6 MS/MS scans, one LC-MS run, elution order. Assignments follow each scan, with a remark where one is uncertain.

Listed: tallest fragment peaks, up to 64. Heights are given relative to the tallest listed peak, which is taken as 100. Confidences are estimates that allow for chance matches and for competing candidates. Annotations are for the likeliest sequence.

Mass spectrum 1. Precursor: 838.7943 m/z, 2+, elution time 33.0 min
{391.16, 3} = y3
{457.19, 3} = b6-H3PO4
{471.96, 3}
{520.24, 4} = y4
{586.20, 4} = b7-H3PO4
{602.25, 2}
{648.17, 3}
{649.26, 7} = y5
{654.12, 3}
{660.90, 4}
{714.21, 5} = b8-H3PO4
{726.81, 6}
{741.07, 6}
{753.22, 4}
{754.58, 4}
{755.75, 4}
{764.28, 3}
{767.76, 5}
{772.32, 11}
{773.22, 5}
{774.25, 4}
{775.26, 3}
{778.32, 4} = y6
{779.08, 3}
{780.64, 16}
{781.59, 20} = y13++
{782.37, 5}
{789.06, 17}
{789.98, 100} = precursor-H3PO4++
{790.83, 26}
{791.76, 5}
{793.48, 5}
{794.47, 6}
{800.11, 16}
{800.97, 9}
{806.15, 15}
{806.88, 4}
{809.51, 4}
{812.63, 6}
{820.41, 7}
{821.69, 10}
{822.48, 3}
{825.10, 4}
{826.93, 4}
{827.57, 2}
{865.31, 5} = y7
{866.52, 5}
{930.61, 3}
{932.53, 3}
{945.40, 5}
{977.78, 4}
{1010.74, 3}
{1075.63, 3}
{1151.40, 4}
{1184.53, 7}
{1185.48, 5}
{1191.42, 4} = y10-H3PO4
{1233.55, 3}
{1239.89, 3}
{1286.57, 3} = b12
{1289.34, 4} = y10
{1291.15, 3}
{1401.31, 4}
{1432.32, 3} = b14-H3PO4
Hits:
1. GGGSES(+79.97)EQSEEEDEK, probability 0.90
2. GGGSESEQS(+79.97)EEEDEK, probability 0.10
Too few site-determining ions to place the modification firmly.

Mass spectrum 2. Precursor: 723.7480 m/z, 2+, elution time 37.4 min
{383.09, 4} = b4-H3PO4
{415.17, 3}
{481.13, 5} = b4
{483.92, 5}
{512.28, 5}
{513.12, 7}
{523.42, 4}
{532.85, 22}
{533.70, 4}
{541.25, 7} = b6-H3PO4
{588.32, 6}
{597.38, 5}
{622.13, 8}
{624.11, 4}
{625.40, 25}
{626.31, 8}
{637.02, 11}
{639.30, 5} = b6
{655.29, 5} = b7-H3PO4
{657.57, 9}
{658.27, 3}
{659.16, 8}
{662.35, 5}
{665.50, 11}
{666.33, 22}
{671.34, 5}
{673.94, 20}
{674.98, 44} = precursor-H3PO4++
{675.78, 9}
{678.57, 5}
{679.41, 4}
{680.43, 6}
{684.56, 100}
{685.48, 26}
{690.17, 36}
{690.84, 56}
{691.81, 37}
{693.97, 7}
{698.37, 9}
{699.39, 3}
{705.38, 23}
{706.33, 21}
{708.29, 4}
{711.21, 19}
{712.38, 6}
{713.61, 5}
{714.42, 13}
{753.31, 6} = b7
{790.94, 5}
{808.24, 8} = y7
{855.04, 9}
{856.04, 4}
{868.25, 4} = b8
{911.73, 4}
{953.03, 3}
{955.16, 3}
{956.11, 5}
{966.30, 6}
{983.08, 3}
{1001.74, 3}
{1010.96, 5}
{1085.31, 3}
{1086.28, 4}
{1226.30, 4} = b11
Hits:
1. LAS(+79.97)ESANDDNEDS, probability 0.60
2. LASES(+79.97)ANDDNEDS, probability 0.30
Too few site-determining ions to place the modification firmly.

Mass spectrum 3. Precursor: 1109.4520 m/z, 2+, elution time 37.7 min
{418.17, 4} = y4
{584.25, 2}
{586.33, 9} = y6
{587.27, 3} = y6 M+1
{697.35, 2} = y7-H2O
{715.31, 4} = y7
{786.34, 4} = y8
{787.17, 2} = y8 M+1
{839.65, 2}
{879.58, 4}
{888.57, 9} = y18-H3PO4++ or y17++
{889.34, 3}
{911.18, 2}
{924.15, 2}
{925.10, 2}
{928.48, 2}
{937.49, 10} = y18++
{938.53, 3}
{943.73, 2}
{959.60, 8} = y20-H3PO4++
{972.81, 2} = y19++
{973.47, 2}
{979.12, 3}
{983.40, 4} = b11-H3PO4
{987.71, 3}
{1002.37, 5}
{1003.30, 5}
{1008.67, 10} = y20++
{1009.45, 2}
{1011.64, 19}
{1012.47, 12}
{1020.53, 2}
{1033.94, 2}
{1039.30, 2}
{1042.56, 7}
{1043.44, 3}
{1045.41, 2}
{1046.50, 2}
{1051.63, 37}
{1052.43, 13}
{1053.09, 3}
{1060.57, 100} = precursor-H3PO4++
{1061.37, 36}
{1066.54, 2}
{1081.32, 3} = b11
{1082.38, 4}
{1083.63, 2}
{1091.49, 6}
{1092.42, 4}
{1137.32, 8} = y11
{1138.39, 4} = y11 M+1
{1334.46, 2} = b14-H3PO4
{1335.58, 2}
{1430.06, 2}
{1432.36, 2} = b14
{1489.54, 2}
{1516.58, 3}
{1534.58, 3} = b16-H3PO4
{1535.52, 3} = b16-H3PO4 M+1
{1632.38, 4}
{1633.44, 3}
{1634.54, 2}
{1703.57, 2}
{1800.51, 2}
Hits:
1. SDAAPAAS(+79.97)DSKPSS(+79.97)AEPAPSSK, probability 0.35
2. SDAAPAASDS(+79.97)KPSS(+79.97)AEPAPSSK, probability 0.25
3. SDAAPAASDS(+79.97)KPS(+79.97)SAEPAPSSK, probability 0.20
4. SDAAPAAS(+79.97)DSKPS(+79.97)SAEPAPSSK, probability 0.20
Too few site-determining ions to place the modification firmly.

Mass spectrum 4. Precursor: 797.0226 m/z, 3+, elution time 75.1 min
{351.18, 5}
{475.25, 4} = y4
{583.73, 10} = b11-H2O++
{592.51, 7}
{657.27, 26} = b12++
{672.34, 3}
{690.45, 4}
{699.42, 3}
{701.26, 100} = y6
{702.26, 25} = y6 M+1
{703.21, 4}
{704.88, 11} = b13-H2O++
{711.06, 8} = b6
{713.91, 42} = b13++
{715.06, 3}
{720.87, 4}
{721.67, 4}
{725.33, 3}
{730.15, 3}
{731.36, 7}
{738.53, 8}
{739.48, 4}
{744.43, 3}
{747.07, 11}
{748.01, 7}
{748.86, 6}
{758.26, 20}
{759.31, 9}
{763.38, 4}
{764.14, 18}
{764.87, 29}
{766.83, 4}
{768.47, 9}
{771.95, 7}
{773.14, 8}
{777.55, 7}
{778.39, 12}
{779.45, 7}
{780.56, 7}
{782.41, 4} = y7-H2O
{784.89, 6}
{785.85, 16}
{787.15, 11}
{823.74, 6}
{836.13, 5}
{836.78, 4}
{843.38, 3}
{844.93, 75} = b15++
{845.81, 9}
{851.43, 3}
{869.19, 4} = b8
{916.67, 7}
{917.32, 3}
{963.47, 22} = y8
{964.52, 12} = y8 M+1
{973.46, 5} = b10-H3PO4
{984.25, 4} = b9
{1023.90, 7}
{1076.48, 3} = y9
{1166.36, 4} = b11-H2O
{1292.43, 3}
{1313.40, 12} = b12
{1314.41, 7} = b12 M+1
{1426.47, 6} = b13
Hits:
1. QNS(+79.97)ATESADSIEIYVPEAQTR, probability 0.55
2. QNSAT(+79.97)ESADSIEIYVPEAQTR, probability 0.25
3. QNSATES(+79.97)ADSIEIYVPEAQTR, probability 0.10
Too few site-determining ions to place the modification firmly.

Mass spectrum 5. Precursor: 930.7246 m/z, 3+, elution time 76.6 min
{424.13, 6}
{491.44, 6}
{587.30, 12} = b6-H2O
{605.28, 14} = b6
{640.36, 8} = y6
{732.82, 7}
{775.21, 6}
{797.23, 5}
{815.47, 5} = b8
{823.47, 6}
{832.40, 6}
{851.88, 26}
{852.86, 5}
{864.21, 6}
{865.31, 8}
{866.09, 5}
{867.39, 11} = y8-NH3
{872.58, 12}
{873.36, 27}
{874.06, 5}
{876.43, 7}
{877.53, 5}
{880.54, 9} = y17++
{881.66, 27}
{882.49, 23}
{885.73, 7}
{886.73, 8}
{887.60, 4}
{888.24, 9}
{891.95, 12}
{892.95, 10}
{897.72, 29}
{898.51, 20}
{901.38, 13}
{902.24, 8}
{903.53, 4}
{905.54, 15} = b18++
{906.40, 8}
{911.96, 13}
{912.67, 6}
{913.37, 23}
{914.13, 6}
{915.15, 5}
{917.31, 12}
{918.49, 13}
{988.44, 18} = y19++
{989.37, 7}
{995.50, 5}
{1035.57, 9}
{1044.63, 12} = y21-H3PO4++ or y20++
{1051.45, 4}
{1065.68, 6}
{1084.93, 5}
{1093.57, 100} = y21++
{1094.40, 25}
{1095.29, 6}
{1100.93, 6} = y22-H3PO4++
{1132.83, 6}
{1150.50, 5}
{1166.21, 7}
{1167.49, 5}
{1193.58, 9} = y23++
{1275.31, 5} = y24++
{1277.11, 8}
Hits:
1. GAIYSIPISEDGGGGS(+79.97)ST(+79.97)PEDPAEAPR, probability 0.20
2. GAIYSIPISEDGGGGSS(+79.97)T(+79.97)PEDPAEAPR, probability 0.20
3. GAIYSIPIS(+79.97)EDGGGGSST(+79.97)PEDPAEAPR, probability 0.15
4. GAIYSIPISEDGGGGS(+79.97)S(+79.97)TPEDPAEAPR, probability 0.15
Too few site-determining ions to place the modification firmly.

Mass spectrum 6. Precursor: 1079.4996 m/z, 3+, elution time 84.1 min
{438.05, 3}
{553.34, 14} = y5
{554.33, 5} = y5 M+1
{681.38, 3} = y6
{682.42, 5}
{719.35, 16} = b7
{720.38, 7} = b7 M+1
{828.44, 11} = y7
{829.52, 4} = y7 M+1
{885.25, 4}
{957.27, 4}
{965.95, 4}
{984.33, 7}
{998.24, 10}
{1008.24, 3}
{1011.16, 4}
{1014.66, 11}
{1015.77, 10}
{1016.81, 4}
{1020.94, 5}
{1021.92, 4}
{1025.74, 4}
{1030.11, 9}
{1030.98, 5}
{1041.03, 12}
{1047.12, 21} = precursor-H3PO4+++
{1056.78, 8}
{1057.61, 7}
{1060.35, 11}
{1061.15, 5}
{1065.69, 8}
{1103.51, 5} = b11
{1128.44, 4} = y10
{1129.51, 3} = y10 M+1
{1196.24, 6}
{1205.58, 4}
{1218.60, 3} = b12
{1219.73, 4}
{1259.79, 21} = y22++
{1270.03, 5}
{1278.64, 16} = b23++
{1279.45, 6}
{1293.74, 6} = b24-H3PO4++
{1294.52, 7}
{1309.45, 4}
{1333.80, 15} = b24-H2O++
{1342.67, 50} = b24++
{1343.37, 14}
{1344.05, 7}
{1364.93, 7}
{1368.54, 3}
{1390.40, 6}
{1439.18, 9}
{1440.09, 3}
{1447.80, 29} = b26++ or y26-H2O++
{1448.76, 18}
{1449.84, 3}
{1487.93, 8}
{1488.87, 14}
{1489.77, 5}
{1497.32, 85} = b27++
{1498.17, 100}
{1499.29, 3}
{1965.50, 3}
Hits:
1. VQPPSPLPSSIDSNS(+79.97)S(+79.97)PEEATQFQPIVPK, probability 0.35
2. VQPPSPLPSSIDS(+79.97)NSS(+79.97)PEEATQFQPIVPK, probability 0.35
3. VQPPSPLPSSIDS(+79.97)NS(+79.97)SPEEATQFQPIVPK, probability 0.05
Too few site-determining ions to place the modification firmly.

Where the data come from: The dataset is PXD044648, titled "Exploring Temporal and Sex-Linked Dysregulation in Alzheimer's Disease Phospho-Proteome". The sample was sourced from Mus musculus. Global hippocampal phosphoproteome profiling of the 5XFAD familial Alzheimer's disease mouse model versus wild-type mice across three ages (three, six and nine months) with equal numbers of males and females. These runs belong to the nine-month time point. Hippocampus lysed in 2% SDS with protease/phosphatase inhibitors, FASP digestion with LysC/trypsin, C18 desalting, TiO2 phosphopeptide enrichment; 300 ng injected, randomized; NanoAcquity UPLC with Orbitrap Elite LC-MS/MS. Recorded for this sample: material: hippocampus; time: 9 months of age; extract: TiO2-enriched phosphopeptides. Digestion enzyme: trypsin. Acquisition: CID on LTQ Orbitrap Elite. Fragment tolerance: 0.5 m/z.